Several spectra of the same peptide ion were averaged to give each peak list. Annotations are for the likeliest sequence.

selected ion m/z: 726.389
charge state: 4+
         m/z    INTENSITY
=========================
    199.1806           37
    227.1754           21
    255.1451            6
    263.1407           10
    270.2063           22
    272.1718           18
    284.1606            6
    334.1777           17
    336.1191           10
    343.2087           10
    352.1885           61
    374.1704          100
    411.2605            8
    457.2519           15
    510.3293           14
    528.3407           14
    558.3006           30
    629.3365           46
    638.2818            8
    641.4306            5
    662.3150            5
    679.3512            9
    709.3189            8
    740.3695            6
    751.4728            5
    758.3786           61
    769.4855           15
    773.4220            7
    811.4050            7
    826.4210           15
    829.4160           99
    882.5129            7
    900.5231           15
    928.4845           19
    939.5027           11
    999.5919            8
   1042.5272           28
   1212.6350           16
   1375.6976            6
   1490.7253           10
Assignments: 272.1718 is y2 +PR, 343.2087 is y3 +A, 457.2519 is y4 +N, 558.3006 is y5 +T, 629.3365 is y6 +A, 758.3786 is y7 +E, 829.4160 is y8 +A, 928.4845 is y9 +V, 1042.5272 is y10 +N, 1212.6350 is y12 +GL, 1375.6976 is y13 +Y, 1490.7253 is y14 +D, 227.1754 is b2 +II, 528.3407 is b5 +TTV, 769.4855 is b7 +LQ, 900.5231 is b8 +M, 999.5919 is b9 +V, 255.1451 is y2-NH3, 740.3695 is y7-H2O, 811.4050 is y8-H2O, 679.3512 is y13-H2O^2, 411.2605 is b4-H2O, 510.3293 is b5-H2O, 751.4728 is b7-H2O, 882.5129 is b8-H2O, 199.1806 is a2, 334.1777 is YGL internal, 336.1191 is DYG internal
Sequence: IITTVLQMVVNSIDYGLNVAEATNAPR
Estimated probability: 0.99
Mods: none; Source protein: Glutathione hydrolase proenzyme (ggt, P18956)

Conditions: The specimen is from Escherichia coli. Method used for fragmentation: HCD.